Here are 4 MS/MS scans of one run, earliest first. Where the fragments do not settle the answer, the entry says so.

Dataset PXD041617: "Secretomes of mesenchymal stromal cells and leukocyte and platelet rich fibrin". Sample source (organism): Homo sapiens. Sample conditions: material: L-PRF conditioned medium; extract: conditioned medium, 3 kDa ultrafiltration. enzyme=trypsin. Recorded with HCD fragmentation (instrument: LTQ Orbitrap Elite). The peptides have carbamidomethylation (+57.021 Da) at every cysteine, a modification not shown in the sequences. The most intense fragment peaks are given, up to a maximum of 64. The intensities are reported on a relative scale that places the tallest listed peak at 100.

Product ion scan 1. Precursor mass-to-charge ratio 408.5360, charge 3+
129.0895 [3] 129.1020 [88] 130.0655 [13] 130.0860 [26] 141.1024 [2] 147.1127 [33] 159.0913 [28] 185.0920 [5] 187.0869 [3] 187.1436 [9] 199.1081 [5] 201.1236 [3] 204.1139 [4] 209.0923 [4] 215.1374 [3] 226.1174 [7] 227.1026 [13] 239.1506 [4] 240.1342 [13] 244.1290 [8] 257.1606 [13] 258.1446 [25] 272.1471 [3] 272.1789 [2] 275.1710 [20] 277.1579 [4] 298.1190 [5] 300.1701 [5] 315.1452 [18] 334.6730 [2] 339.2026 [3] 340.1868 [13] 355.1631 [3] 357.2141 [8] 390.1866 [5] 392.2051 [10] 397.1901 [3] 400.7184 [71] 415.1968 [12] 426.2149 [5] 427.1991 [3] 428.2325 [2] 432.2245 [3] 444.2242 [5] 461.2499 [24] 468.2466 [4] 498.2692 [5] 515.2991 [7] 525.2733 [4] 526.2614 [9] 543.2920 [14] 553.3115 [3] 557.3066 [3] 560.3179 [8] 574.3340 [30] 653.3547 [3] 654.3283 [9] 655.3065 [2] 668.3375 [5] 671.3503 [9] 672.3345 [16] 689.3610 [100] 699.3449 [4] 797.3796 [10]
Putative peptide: DPTIEDSYRK (0.45); or something else (0.55)
Explained peaks:
147.11 → y1
553.31 → y4
277.16 → y4²⁺
668.34 → y5
334.67 → y5²⁺
797.38 → y6
129.10 → y1-H2O
130.09 → y1-NH3
390.19 → y6-H2O²⁺
185.09 → a2

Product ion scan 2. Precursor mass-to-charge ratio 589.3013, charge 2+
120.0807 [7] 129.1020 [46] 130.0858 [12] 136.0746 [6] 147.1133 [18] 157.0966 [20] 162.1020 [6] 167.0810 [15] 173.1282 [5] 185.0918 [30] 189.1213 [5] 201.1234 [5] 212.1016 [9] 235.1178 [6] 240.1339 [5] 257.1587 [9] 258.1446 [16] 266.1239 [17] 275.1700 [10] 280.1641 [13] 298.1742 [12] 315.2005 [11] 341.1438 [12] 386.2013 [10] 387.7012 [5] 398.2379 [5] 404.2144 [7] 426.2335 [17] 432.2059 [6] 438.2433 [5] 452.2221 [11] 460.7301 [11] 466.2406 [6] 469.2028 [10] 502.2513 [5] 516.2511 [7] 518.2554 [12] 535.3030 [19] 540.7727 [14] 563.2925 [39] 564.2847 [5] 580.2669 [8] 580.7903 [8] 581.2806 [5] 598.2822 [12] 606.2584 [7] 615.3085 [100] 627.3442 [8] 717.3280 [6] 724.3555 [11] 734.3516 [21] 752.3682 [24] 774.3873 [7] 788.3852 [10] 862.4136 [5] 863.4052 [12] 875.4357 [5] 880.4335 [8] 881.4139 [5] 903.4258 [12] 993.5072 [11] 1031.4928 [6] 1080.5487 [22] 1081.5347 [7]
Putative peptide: PSLQHPNEQK (0.99)
Calculated monoisotopic mass: 1176.5887 Da
Bond coverage: 9 of 9
Source protein: Extracellular matrix protein 1 (ECM1, Q16610)
Explained peaks:
147.11 → y1
275.17 → y2
404.21 → y3
518.26 → y4
615.31 → y5
752.37 → y6
880.43 → y7
993.51 → y8
1080.55 → y9
540.77 → y9²⁺
185.09 → b2
298.17 → b3
426.23 → b4
563.29 → b5
774.39 → b7
387.70 → b7²⁺
903.43 → b8
452.22 → b8²⁺
1031.49 → b9
516.25 → b9²⁺
129.10 → y1-H2O
130.09 → y1-NH3
257.16 → y2-H2O
258.14 → y2-NH3
386.20 → y3-H2O
598.28 → y5-NH3
734.35 → y6-H2O
862.41 → y7-H2O
863.41 → y7-NH3
432.21 → y7-NH3²⁺
167.08 → b2-H2O
280.16 → b3-H2O
157.10 → a2
398.24 → a4
875.44 → a8
580.79 → precursor-NH3²⁺
173.13 → SL-CO internal
201.12 → SL internal
212.10 → PN internal
235.12 → HP internal
266.12 → QH internal
341.14 → PNE internal
466.24 → SLQH internal
469.20 → PNEQ internal

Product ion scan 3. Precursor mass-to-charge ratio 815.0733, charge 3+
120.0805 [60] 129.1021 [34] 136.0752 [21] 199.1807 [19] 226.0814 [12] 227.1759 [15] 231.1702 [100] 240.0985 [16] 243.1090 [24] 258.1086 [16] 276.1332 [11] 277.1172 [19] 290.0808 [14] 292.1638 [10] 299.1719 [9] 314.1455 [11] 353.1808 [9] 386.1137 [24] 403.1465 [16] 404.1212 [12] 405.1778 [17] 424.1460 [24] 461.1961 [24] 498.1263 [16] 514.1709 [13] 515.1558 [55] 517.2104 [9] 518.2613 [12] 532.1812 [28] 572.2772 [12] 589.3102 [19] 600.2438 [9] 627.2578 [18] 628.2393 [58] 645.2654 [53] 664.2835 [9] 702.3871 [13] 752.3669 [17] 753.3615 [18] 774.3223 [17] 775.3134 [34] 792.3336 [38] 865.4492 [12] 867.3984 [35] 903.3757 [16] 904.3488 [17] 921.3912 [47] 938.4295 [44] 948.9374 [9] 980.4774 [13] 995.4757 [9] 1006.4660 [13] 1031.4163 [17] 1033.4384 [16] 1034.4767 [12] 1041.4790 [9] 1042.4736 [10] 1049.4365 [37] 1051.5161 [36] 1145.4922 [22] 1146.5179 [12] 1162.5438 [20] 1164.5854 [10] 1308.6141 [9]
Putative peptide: QNCELFEQLGEYKFQNALLV (0.90)
Calculated monoisotopic mass: 2442.1889 Da
Bond coverage: 6 of 19
Source protein: Albumin (ALB, P02768)
Explained peaks:
231.17 → y2
243.11 → b2
532.18 → b4
645.27 → b5
792.33 → b6
1049.44 → b8
226.08 → b2-NH3
386.11 → b3-NH3
514.17 → b4-H2O
515.16 → b4-NH3
627.26 → b5-H2O
628.24 → b5-NH3
774.32 → b6-H2O
775.31 → b6-NH3
903.38 → b7-H2O
904.35 → b7-NH3
1031.42 → b8-H2O
1145.49 → b9-NH3
948.94 → b15-H2O²⁺
1041.48 → b17-H2O²⁺
199.18 → LL-CO internal
227.18 → LL internal
240.10 → EQ-H2O internal
258.11 → EQ internal
276.13 → FQ internal
277.12 → FE internal
290.08 → CE internal
292.16 → YK internal
299.17 → QLG internal
314.15 → QNA internal
404.12 → NCE internal
405.18 → FEQ internal
517.21 → NCEL internal
518.26 → LFEQ internal
120.08 → imm. F
136.08 → imm. Y

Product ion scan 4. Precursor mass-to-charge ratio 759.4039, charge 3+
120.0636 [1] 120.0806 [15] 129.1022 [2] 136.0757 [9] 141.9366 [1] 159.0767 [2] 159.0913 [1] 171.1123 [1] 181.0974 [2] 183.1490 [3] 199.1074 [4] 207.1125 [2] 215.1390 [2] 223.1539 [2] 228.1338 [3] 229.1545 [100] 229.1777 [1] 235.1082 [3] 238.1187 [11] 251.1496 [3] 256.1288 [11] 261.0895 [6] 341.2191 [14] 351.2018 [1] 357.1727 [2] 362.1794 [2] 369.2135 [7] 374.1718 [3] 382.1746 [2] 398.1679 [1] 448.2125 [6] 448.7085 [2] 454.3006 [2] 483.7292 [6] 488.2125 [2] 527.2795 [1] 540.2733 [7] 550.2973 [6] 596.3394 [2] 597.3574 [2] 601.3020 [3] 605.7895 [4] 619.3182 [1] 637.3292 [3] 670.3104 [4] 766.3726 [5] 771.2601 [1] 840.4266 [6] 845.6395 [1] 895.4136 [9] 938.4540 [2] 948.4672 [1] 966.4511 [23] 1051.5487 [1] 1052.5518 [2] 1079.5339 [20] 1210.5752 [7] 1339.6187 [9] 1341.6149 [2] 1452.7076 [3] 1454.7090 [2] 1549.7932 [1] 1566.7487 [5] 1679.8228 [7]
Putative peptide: HLEGLSEEAIMELNLPTGIPI (0.99)
Calculated monoisotopic mass: 2275.1770 Da
Bond coverage: 13 of 20
Source protein: Phosphoglycerate mutase 1 (PGAM1, P18669)
Explained peaks:
229.15 → y2
597.36 → y6
251.15 → b2
550.30 → b5
637.33 → b6
766.37 → b7
895.41 → b8
448.21 → b8²⁺
966.45 → b9
483.73 → b9²⁺
1079.53 → b10
540.27 → b10²⁺
1210.58 → b11
605.79 → b11²⁺
1339.62 → b12
670.31 → b12²⁺
1452.71 → b13
1566.75 → b14
1679.82 → b15
362.18 → b3-H2O
619.32 → b6-H2O
223.15 → a2
938.45 → a9
159.08 → TG internal
171.11 → GL internal
181.10 → PT-H2O internal
199.11 → PT internal
228.13 → LN internal
238.12 → PTG-H2O internal
256.13 → PTG internal
261.09 → ME internal
341.22 → LNL internal
369.21 → LPTG internal
374.17 → IME internal